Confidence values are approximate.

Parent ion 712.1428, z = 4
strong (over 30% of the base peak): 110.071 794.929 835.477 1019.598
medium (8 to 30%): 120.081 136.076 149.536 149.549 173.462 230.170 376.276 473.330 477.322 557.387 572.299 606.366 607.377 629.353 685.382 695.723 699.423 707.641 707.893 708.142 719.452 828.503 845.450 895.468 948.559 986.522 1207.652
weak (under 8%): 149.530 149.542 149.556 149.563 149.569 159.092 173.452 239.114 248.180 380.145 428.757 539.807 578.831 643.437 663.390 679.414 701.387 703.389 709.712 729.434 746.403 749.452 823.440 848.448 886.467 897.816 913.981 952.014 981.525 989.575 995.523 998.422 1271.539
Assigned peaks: 110.071 is imm(H); 136.076 is imm(Y); 230.170 is whole tag; 239.114 is HT internal; 376.276 is y1+; 428.757 is y5++; 477.322 is y2+; 557.387 is b3+; 578.831 is b8++; 606.366 is y3+; 629.353 is b9++; 707.641 is precursor-H2O++++; 707.893 is precursor-NH3++++; 708.142 is precursor-NH3++++ 13C; 709.712 is b18+++; 719.452 is y4+; 746.403 is y12++; 794.929 is y13++; 835.477 is b5+; 845.450 is y14++; 886.467 is b15-H2O++; 895.468 is b15++; 913.981 is y15++; 948.559 is b6+; 952.014 is b16++; 986.522 is b17-H2O++; 995.523 is b17++; 1019.598 is b7+
Assignment: (tmt)-LTLYDIAHTPGVAADLSHIETK(tmt) and a sodium ion in place of a proton (+21.982 Da), position not fixed by the fragments
How sure: 0.90
Protein match: Malate dehydrogenase, mitochondrial (MDH2, P40926)
Organism: Homo sapiens

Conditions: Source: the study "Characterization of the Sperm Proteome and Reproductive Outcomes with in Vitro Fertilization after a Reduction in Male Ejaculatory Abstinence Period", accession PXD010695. organism=Homo sapiens. Digestion: trypsin. Note that the data were acquired on Orbitrap Fusion with HCD fragmentation.